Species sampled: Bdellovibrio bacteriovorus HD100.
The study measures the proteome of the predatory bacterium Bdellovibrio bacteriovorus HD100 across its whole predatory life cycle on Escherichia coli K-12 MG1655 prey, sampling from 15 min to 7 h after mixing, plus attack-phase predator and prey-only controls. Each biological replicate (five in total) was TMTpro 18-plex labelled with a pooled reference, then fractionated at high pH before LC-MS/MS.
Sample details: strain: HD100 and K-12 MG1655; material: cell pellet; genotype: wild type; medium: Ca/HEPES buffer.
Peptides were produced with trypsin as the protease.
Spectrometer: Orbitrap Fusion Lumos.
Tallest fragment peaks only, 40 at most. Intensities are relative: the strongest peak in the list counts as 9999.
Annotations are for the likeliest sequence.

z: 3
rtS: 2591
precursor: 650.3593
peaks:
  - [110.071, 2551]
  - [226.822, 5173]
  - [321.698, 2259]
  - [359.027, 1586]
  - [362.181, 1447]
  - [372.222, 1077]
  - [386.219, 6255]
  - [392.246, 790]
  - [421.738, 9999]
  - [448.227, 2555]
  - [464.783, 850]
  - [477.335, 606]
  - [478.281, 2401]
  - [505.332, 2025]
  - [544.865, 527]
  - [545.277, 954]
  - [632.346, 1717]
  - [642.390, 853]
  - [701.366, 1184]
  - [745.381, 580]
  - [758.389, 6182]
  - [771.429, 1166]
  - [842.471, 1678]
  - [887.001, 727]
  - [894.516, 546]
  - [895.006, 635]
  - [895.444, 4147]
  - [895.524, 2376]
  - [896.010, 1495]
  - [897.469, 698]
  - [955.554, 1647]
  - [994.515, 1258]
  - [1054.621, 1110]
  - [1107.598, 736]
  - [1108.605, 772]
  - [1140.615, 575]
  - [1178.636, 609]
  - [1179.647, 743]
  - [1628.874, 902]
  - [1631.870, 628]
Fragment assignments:
m/z 545.277: y5+
m/z 701.366: y7+ +GV
m/z 758.389: y8+ +G
m/z 895.444: y9+ +H
m/z 448.227: y9++
m/z 994.515: y10+ +V
m/z 1107.598: y11+ +L
m/z 1178.636: y12+ +A
m/z 392.246: b1+ +[TMTpro]-S
m/z 505.332: b2+ +L
m/z 642.390: b3+ +H
m/z 321.698: b3++
m/z 771.429: b4+ +E
m/z 386.219: b4++
m/z 842.471: b5+ +A
m/z 421.738: b5++
m/z 955.554: b6+ +L
m/z 478.281: b6++
m/z 1054.621: b7+ +V
m/z 477.335: a2+
m/z 110.071: immonium H
m/z 1108.605: y11+ iso1
m/z 1179.647: y12+ iso1
Peptide candidates: {"[TMTpro]-SLHEALVHGGVANNAR": "99%"}
Modifications: a TMTpro tag on the N-terminus
Molecular formula: C77[13C]7H138N26[15N]2O25
Mass error: -0.1 ppm
Explained intensity: 71%
Backbone bonds with an ion: 10 of 15
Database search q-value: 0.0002
Source protein: CTP synthase (pyrG, Q6MPP0)
Protein positions: 307-322
Taxon: Bdellovibrio bacteriovorus
Stretches of unproven order: G10-V11, A12-R16